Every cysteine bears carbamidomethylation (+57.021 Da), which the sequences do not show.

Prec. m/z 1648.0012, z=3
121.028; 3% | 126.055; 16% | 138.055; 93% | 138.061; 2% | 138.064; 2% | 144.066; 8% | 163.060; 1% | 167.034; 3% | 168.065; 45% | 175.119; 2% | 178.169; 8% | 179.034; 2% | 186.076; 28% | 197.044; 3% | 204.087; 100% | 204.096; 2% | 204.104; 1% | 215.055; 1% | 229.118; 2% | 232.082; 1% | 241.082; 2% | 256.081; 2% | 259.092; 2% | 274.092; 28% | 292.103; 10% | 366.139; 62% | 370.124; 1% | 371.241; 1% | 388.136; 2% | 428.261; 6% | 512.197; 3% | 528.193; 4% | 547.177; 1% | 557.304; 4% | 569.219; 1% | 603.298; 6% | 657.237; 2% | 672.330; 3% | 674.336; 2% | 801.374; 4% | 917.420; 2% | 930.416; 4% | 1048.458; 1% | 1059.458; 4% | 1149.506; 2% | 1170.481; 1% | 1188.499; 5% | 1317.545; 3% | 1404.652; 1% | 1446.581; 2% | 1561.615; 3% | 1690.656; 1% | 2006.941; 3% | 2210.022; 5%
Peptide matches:
#1 AVISMLNETMNEAPEETK carrying about 2935 Da of N-glycan of unsettled composition [90%]
Neutral mass: 4940.982 Da
Identified fragments:
138.055,oxonium HexNAc fragment
144.066,oxonium HexNAc fragment
168.065,oxonium HexNAc-2H2O
186.076,oxonium HexNAc-H2O
204.087,oxonium HexNAc
241.082,int. EE-H2O
259.092,int. EE
274.092,oxonium NeuAc-H2O
292.103,oxonium NeuAc
366.139,oxonium HexHexNAc
528.193,oxonium Hex2HexNAc
603.298,y5
657.237,oxonium HexHexNAcNeuAc
674.336,y6
917.420,y8
1048.458,y9
1149.506,y10
1404.652,b13
2006.941,Y0
2210.022,Y1

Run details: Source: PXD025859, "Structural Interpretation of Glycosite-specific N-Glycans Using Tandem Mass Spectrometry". Sample details: organism: Mus musculus; material: brain; treatment: untreated; extract: C18 desalting, MAX then HILIC glycopeptide enrichment. Protease: trypsin. The peptide ions were fragmented by HCD; the mass spectrometer was Orbitrap Fusion Lumos.